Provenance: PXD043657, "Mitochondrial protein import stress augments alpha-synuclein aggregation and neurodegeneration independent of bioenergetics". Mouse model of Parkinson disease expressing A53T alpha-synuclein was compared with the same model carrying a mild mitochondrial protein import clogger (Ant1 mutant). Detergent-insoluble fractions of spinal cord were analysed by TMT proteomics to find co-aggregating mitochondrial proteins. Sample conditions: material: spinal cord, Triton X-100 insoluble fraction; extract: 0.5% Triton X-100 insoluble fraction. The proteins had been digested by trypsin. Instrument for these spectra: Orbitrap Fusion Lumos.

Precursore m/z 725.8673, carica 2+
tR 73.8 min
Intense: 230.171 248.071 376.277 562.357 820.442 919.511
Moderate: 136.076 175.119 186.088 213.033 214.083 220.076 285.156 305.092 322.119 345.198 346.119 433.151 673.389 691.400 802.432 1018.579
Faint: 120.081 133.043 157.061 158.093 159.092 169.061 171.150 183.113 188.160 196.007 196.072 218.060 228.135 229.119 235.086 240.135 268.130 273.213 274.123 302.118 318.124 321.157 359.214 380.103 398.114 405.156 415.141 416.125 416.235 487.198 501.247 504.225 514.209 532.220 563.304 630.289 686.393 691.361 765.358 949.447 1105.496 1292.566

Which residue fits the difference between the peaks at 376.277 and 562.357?
Observed difference: 186.080. Matching residue: tryptophan (W). Residue mass: 186.079.

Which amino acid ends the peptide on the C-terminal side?
K (lysine).

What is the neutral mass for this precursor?
Result 1449.720 Da; calc: (m/z − 1.00728) × 2.

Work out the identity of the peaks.
376.28 (y1), 562.36 (y2), 691.40 (y3), 820.44 (y4), 919.51 (y5), 1018.58 (y6), 248.07 (b2), 305.09 (b3), 433.15 (b4), 532.22 (b5), 673.39 (y3-H2O), 802.43 (y4-H2O), 415.14 (b4-H2O), 416.13 (b4-NH3), 514.21 (b5-H2O), 220.08 (a2), 405.16 (a4), 504.23 (a5), 158.09 (int(GQ-CO)), 186.09 (int(GQ)), 218.06 (int(C(cam)G)), 228.14 (int(QV)), 229.12 (int(VE)), 285.16 (int(GQV)), 346.12 (int(C(cam)GQ)), 133.04 (imm(C(cam))), 159.09 (imm(W)), 230.17 (intact tag)

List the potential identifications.
1) SC(cam)GQVVEEWK(tmt) - 99%

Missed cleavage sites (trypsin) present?
Count: 0.

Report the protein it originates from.
Sodium/potassium-transporting ATPase subunit beta-2 (Atp1b2, P14231), residues 9 to 18.